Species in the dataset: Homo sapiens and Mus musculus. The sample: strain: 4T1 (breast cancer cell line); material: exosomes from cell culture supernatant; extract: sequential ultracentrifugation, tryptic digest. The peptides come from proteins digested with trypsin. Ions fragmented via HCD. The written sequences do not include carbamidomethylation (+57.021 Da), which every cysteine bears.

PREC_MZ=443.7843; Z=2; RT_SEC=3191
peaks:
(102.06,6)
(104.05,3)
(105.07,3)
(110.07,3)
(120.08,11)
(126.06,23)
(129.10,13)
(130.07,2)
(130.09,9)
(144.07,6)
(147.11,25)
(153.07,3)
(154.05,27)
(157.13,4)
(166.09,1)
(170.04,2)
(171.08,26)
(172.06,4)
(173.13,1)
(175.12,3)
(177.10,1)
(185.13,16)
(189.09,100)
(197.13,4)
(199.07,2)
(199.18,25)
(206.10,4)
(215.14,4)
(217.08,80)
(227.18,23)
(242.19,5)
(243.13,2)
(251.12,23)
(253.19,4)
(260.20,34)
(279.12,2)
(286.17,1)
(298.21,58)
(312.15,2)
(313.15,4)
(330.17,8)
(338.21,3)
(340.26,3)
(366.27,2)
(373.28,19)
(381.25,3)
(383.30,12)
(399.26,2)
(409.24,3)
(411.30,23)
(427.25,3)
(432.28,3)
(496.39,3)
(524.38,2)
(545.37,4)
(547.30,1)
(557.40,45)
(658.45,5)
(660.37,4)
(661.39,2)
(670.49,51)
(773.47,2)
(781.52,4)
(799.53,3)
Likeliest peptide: SEILALLK
Reliability: 99%
Alternatives: nothing close
Error: +0.6 ppm
Matched intensity: 72%
Cleavages seen: 6 of 7
Neutral mass: 885.554 Da
Stretches of unproven order: L4-A5
Fragment ions:
  147.11 y1
  260.20 y2
  373.28 y3
  557.40 y5
  670.49 y6
  799.53 y7
  217.08 b2
  330.17 b3
  129.10 y1-H2O
  130.09 y1-NH3
  242.19 y2-H2O
  781.52 y7-H2O
  199.07 b2-H2O
  312.15 b3-H2O
  189.09 a2
  157.13 internal LA-CO
  185.13 internal LA
  199.18 internal IL-CO
  215.14 internal EI-CO
  227.18 internal IL
  243.13 internal EI
  298.21 internal ILA
  411.30 internal ILAL
  427.25 internal EILA
  102.06 imm E